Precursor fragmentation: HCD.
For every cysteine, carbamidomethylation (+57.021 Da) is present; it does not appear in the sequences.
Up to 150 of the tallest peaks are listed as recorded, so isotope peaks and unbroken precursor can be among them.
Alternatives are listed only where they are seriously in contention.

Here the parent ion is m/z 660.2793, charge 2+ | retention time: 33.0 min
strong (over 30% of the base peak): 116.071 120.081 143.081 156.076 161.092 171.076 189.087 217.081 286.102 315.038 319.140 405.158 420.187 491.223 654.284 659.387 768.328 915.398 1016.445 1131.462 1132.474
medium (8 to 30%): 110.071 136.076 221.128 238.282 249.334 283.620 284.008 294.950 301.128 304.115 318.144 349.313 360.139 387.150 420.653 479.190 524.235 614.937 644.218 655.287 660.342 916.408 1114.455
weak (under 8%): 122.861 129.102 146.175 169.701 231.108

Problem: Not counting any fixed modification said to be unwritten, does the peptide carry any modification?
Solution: No reportable modification.

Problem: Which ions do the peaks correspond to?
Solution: 156.076 = y1 +H, 319.140 = y2 +Y, 420.187 = y3 +T, 491.223 = y4 +A, 654.284 = y5 +Y, 768.328 = y6 +N, 915.398 = y7 +F, 1016.445 = y8 +T, 1131.462 = y9 +D, 189.087 = b2 +ST, 304.115 = b3 +D, 405.158 = b4 +T, 301.128 = y2-18, 1114.455 = y9-17, 171.076 = b2-18, 286.102 = b3-18, 387.150 = b4-18, 161.092 = a2, 217.081 = int(TD), 110.071 = imm(H), 120.081 = imm(F), 136.076 = imm(Y), 655.287 = y5 isotope, 916.408 = y7 isotope, 1132.474 = y9 isotope

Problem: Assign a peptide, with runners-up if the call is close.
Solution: STDTFNYATYH
How sure: very strong
Also possible: none

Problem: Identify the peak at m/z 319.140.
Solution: m/z 319.140 = y2; the last 2 residues (YH), charge 1+.

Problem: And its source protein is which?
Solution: Carboxypeptidase A1 (CPA1, P15085), residues 113 to 123.

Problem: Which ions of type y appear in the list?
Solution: y1, y2, y3, y4, y5, y6, y7, y8 and y9.